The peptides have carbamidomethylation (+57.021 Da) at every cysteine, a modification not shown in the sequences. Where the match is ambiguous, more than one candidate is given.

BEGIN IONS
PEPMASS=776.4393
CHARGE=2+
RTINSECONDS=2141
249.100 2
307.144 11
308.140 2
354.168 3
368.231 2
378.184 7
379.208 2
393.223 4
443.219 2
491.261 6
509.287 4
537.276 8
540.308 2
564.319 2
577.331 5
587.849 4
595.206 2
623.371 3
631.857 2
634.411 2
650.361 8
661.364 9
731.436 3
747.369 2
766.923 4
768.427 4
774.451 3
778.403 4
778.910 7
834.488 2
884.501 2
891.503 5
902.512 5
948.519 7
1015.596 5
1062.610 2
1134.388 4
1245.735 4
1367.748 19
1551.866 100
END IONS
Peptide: AISQHLQIGILACK, 0.99
Theoretical neutral mass: 1550.8603 Da | Precursor mass error: +2.4 ppm | Matched intensity: 75% | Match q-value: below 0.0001 | From protein: AMP nucleosidase (amn, A0A0H3C461) | Protein positions: 448-461 | Neutral mass: 1550.864 Da
Peak labels: parent = 1551.87 | y12 = 1367.75 | y2 = 307.14 | y6 = 661.36 | b5 = 537.28 | b6 = 650.36 | b9 = 948.52 | y3 = 378.18 | y4 = 491.26 | y9 = 1015.60 | b8 = 891.50 | y8 = 902.51 | b11++ = 587.85 | b12 = 1245.74 | y7 = 774.45 | b12++ = 623.37 | QHL internal = 379.21

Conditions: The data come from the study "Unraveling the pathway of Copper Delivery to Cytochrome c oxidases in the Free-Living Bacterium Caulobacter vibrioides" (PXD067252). Sample species: Caulobacter vibrioides NA1000. The sample: strain: NA1000; material: whole cells. Digestion enzyme: trypsin. The spectra were recorded on timsTOF Pro.